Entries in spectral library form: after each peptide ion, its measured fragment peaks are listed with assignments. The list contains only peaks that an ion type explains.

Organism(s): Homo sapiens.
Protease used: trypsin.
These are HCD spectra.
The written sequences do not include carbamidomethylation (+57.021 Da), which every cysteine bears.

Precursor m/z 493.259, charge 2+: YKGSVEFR
ion at 822.449, 8 "y7"
ion at 694.352, 100 "y6"
ion at 676.342, 4 "y6-H2O"
ion at 637.332, 8 "y5"
ion at 550.298, 5 "y4"
ion at 411.727, 16 "y7 2+"
ion at 403.214, 6 "y7-NH3 2+"
ion at 322.188, 18 "y2"
ion at 305.161, 6 "y2-NH3"
ion at 275.140, 4 "b2-NH3"
ion at 175.119, 12 "y1"
ion at 158.092, 4 "y1-NH3"
ion at 136.076, 23 "immonium Y"
ion at 120.081, 8 "immonium F"
ID confidence: confident, 99%

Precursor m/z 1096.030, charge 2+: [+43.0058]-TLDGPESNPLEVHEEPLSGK
ion at 1690.754, 19 "b15"
ion at 1561.710, 10 "b14"
ion at 1535.757, 10 "y14"
ion at 1448.733, 20 "y13"
ion at 1334.696, 64 "y12"
ion at 1124.554, 11 "y10"
ion at 1087.517, 77 "precursor-NH3 2+"
ion at 1087.024, 20 "precursor-H2O 2+"
ion at 1023.999, 29 "y19 2+"
ion at 995.516, 30 "y9"
ion at 967.458, 19 "y18 2+"
ion at 909.947, 100 "y17 2+"
ion at 901.439, 9 "y17-NH3 2+"
ion at 896.447, 48 "y8"
ion at 881.434, 25 "y16 2+"
ion at 759.390, 19 "y7"
ion at 743.320, 5 "b7"
ion at 656.288, 13 "b6"
ion at 630.346, 14 "y6"
ion at 501.303, 67 "y5"
ion at 373.171, 8 "b3"
ion at 291.166, 18 "y3"
ion at 286.140, 8 "int LDG"
ion at 240.134, 8 "b2-H2O"
ion at 227.102, 11 "int PE"
ion at 204.134, 17 "y2"
ion at 147.113, 8 "y1"
ion at 145.061, 9 "b1"
ID confidence: confident, 99%